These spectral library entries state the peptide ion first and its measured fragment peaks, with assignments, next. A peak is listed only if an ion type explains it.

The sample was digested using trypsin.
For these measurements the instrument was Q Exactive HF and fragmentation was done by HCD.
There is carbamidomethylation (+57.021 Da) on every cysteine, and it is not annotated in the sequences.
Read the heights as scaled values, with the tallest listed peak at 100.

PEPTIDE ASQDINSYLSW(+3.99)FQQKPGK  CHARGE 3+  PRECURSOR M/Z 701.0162
    m/z 147.113 intensidad 13 "y1"
    m/z 159.077 intensidad 25 "b2"
    m/z 186.124 intensidad 4 "y2-H2O"
    m/z 198.088 intensidad 7 "internal SQ-H2O"
    m/z 201.124 intensidad 21 "internal LS"
    m/z 202.083 intensidad 12 "internal NS"
    m/z 204.135 intensidad 16 "y2"
    m/z 216.099 intensidad 19 "internal SQ"
    m/z 223.109 intensidad 8 "internal SY-CO"
    m/z 228.136 intensidad 8 "internal IN"
    m/z 229.119 intensidad 8 "internal DI"
    m/z 244.093 intensidad 26 "internal QD"
    m/z 251.103 intensidad 8 "internal SY"
    m/z 257.125 intensidad 6 "internal QQ"
    m/z 257.161 intensidad 9 "internal QK"
    m/z 269.124 intensidad 8 "b3-H2O"
    m/z 276.135 intensidad 8 "internal FQ"
    m/z 278.114 intensidad 11 "internal SW(+3.99)"
    m/z 283.176 intensidad 7 "y3-H2O"
    m/z 301.188 intensidad 100 "y3"
    m/z 313.115 intensidad 4 "internal SQD-H2O"
    m/z 331.125 intensidad 21 "internal SQD"
    m/z 343.164 intensidad 7 "internal DIN"
    m/z 347.135 intensidad 7 "internal NSY-H2O"
    m/z 357.180 intensidad 4 "internal QDI"
    m/z 364.186 intensidad 6 "internal SYL"
    m/z 365.147 intensidad 21 "internal NSY"
    m/z 384.152 intensidad 4 "b4-H2O"
    m/z 385.219 intensidad 6 "internal QQK"
    m/z 402.163 intensidad 21 "b4"
    m/z 404.195 intensidad 8 "internal FQQ"
    m/z 411.273 intensidad 4 "y4-H2O"
    m/z 425.180 intensidad 4 "internal SW(+3.99)F"
    m/z 429.283 intensidad 26 "y4"
    m/z 430.194 intensidad 9 "internal DINS"
    m/z 478.234 intensidad 8 "internal INSY"
    m/z 532.290 intensidad 5 "internal FQQK"
    m/z 540.319 intensidad 6 "y5-NH3"
    m/z 555.294 intensidad 9 "y9++"
    m/z 557.342 intensidad 15 "y5"
    m/z 611.835 intensidad 8 "y10++"
    m/z 668.380 intensidad 12 "y6-NH3"
    m/z 685.400 intensidad 18 "y6"
    m/z 693.367 intensidad 9 "y11++"
    m/z 736.883 intensidad 11 "y12++"
    m/z 737.383 intensidad 11 "y12++ isotope"
    m/z 785.394 intensidad 7 "y13-NH3++"
    m/z 793.904 intensidad 16 "y13++"
    m/z 794.402 intensidad 19 "y13++ isotope"
    m/z 832.470 intensidad 32 "y7"
    m/z 850.447 intensidad 6 "y14++"
    m/z 899.447 intensidad 4 "y15-NH3++"
    m/z 907.962 intensidad 12 "y15++"
    m/z 1005.523 intensidad 6 "y8-NH3"
    m/z 1022.545 intensidad 15 "y8"
    m/z 1092.552 intensidad 5 "y9-NH3"
    m/z 1109.576 intensidad 49 "y9"
    m/z 1222.661 intensidad 20 "y10"
    m/z 1385.725 intensidad 5 "y11"
    m/z 1472.760 intensidad 5 "y12"
Match confidence: 90%

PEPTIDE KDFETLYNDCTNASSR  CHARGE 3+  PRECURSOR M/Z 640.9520
    m/z 133.044 intensidad 9 "imm C(cam)"
    m/z 136.076 intensidad 100 "imm Y"
    m/z 158.093 intensidad 5 "y1-NH3"
    m/z 175.120 intensidad 13 "y1"
    m/z 187.145 intensidad 8 "internal TL-CO"
    m/z 202.083 intensidad 4 "internal ND-CO"
    m/z 215.139 intensidad 5 "internal TL"
    m/z 216.099 intensidad 4 "internal TN"
    m/z 226.119 intensidad 5 "b2-H2O"
    m/z 230.078 intensidad 8 "internal ND"
    m/z 244.130 intensidad 12 "b2"
    m/z 245.128 intensidad 5 "y2-NH3"
    m/z 262.151 intensidad 8 "y2"
    m/z 263.105 intensidad 4 "internal DF"
    m/z 276.065 intensidad 3 "internal DC"
    m/z 277.118 intensidad 3 "internal FE"
    m/z 278.114 intensidad 10 "internal YN"
    m/z 332.158 intensidad 4 "y3-NH3"
    m/z 349.184 intensidad 29 "y3"
    m/z 360.156 intensidad 4 "internal FET-H2O"
    m/z 373.186 intensidad 3 "b3-H2O"
    m/z 378.167 intensidad 3 "internal FET"
    m/z 391.199 intensidad 7 "b3"
    m/z 393.141 intensidad 11 "internal YND"
    m/z 420.221 intensidad 32 "y4"
    m/z 493.193 intensidad 3 "internal DFET"
    m/z 502.230 intensidad 4 "b4-H2O"
    m/z 506.226 intensidad 3 "internal LYND"
    m/z 517.239 intensidad 14 "y5-NH3"
    m/z 520.240 intensidad 11 "b4"
    m/z 534.265 intensidad 55 "y5"
    m/z 603.278 intensidad 15 "b5-H2O"
    m/z 617.302 intensidad 5 "y6-H2O"
    m/z 618.286 intensidad 6 "y6-NH3"
    m/z 621.290 intensidad 15 "b5"
    m/z 635.313 intensidad 57 "y6"
    m/z 706.377 intensidad 8 "a6"
    m/z 716.364 intensidad 18 "b6-H2O"
    m/z 734.374 intensidad 45 "b6"
    m/z 778.320 intensidad 5 "y7-NH3"
    m/z 795.344 intensidad 28 "y7"
    m/z 869.437 intensidad 3 "a7"
    m/z 879.427 intensidad 6 "b7-H2O"
    m/z 897.438 intensidad 15 "b7"
    m/z 910.367 intensidad 25 "y8"
    m/z 1007.386 intensidad 6 "y9-NH3"
    m/z 1011.483 intensidad 4 "b8"
    m/z 1024.414 intensidad 16 "y9"
    m/z 1126.505 intensidad 9 "b9"
    m/z 1187.475 intensidad 5 "y10"
Match confidence: 99%

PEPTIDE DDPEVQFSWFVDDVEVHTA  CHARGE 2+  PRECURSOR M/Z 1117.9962
    m/z 159.092 intensidad 6 "imm W"
    m/z 199.108 intensidad 22 "internal PE-CO"
    m/z 201.124 intensidad 3 "internal EV-CO"
    m/z 211.107 intensidad 3 "internal EV-H2O"
    m/z 213.087 intensidad 2 "internal DP"
    m/z 227.103 intensidad 100 "internal PE"
    m/z 228.135 intensidad 10 "internal VQ"
    m/z 229.118 intensidad 3 "internal EV"
    m/z 231.062 intensidad 3 "b2"
    m/z 237.135 intensidad 10 "internal VH"
    m/z 239.114 intensidad 10 "internal HT"
    m/z 248.139 intensidad 2 "internal QF-CO"
    m/z 274.118 intensidad 3 "internal SW"
    m/z 276.135 intensidad 5 "internal QF"
    m/z 310.105 intensidad 4 "b3-H2O"
    m/z 310.152 intensidad 23 "y3-H2O"
    m/z 326.172 intensidad 44 "internal PEV"
    m/z 328.115 intensidad 13 "b3"
    m/z 328.162 intensidad 32 "y3"
    m/z 330.130 intensidad 4 "internal VDD"
    m/z 338.182 intensidad 3 "internal VHT"
    m/z 342.130 intensidad 8 "internal DPE"
    m/z 363.166 intensidad 3 "internal QFS"
    m/z 366.178 intensidad 5 "internal EVH"
    m/z 403.176 intensidad 3 "internal FSW-H2O"
    m/z 409.221 intensidad 9 "y4-H2O"
    m/z 421.186 intensidad 5 "internal FSW"
    m/z 427.233 intensidad 8 "y4"
    m/z 429.161 intensidad 7 "a4"
    m/z 439.147 intensidad 12 "b4-H2O"
    m/z 454.231 intensidad 24 "internal PEVQ"
    m/z 457.158 intensidad 56 "b4"
    m/z 459.171 intensidad 7 "internal DDVE"
    m/z 467.228 intensidad 2 "internal EVHT"
    m/z 477.199 intensidad 6 "internal FVDD"
    m/z 520.256 intensidad 4 "internal SWFV"
    m/z 601.302 intensidad 8 "internal PEVQF"
    m/z 637.331 intensidad 4 "y6-H2O"
    m/z 655.342 intensidad 8 "y6"
    m/z 684.284 intensidad 12 "b6"
    m/z 688.333 intensidad 3 "internal PEVQFS"
    m/z 752.356 intensidad 4 "y7-H2O"
    m/z 770.370 intensidad 7 "y7"
    m/z 814.328 intensidad 3 "b7-NH3"
    m/z 831.357 intensidad 12 "b7"
    m/z 867.384 intensidad 5 "y8-H2O"
    m/z 885.397 intensidad 13 "y8"
    m/z 918.387 intensidad 3 "b8"
    m/z 966.454 intensidad 3 "y9-H2O"
    m/z 984.462 intensidad 9 "y9"
    m/z 1113.525 intensidad 4 "y10-H2O"
    m/z 1131.534 intensidad 14 "y10"
    m/z 1299.604 intensidad 3 "y11-H2O"
    m/z 1317.612 intensidad 7 "y11"
    m/z 1386.631 intensidad 3 "y12-H2O"
    m/z 1404.649 intensidad 11 "y12"
    m/z 1551.709 intensidad 7 "y13"
    m/z 1662.756 intensidad 5 "y14-NH3"
Match confidence: 99%